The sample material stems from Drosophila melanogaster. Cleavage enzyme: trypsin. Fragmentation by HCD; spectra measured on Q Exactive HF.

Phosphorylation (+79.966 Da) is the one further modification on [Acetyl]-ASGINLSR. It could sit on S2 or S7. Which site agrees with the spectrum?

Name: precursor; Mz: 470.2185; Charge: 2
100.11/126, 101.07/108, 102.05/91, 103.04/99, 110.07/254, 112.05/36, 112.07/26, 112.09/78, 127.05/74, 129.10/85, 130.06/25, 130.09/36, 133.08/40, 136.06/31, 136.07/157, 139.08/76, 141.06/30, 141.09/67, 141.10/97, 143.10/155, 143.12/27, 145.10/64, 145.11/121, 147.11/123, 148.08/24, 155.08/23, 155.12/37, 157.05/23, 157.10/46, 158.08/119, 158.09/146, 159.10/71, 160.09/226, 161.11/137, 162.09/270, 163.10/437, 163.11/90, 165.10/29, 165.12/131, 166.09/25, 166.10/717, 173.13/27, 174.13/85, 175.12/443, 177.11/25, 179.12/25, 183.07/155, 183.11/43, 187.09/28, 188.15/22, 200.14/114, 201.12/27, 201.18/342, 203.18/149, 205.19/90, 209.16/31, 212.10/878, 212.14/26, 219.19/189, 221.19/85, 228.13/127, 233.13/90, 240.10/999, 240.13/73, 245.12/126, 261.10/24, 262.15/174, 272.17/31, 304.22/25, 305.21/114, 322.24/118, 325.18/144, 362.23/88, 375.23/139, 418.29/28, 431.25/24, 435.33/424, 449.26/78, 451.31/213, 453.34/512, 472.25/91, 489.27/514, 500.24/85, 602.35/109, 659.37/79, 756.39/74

y2 at 262.15, y3 at 375.23 and y4 at 489.27: consistent with S2, not with S7. [Acetyl]-AS[Phospho]GINLSR, with S2 as the site.

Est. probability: 0.99
Interpreted peaks:
112.09  Imm-R-17
158.09  y1-17
175.12  y1
183.07  b2-98
240.10  b3-98
245.12  y2-17
262.15  y2
375.23  y3
472.25  y4-17
489.27  y4
602.35  y5
659.37  y6